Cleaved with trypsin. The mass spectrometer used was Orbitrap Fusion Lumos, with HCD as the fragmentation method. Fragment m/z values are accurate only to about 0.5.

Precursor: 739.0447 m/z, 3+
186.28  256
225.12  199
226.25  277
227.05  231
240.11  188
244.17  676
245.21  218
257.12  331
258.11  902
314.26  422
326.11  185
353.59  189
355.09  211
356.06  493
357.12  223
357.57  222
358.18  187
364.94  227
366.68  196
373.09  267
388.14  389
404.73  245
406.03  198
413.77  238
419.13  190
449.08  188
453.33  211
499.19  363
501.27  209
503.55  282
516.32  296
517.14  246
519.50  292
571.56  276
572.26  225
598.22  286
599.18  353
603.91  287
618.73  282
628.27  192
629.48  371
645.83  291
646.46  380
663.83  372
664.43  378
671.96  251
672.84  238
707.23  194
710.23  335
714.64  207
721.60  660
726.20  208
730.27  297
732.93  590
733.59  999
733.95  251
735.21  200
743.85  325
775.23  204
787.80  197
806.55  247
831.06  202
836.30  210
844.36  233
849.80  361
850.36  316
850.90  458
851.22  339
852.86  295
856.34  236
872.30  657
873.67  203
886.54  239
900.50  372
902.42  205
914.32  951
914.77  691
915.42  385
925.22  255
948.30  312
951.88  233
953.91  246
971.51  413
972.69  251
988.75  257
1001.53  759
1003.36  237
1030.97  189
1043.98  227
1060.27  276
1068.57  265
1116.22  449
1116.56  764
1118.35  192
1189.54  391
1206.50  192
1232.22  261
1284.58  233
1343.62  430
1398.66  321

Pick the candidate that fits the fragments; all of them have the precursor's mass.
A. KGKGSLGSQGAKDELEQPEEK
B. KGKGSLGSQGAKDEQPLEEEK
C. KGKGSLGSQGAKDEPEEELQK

(C)
The counts of b and y ions that match are 16 for A, 17 for B and 21 for C.

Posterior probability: 0.99
Marked peaks:
186.28: b4^2+ or b2
257.12: y2-H2O
314.26: b3
388.14: y3
501.27: y8^2+ or y13^3+
628.27: b7 or y5-H2O
646.46: y5
775.23: y6
849.80: b17^2+
872.30: y7
900.50: b10
914.32: b18^2+
951.88: y18^2+
1001.53: y8
1043.98: y20^2+
1116.56: y9
1343.62: b14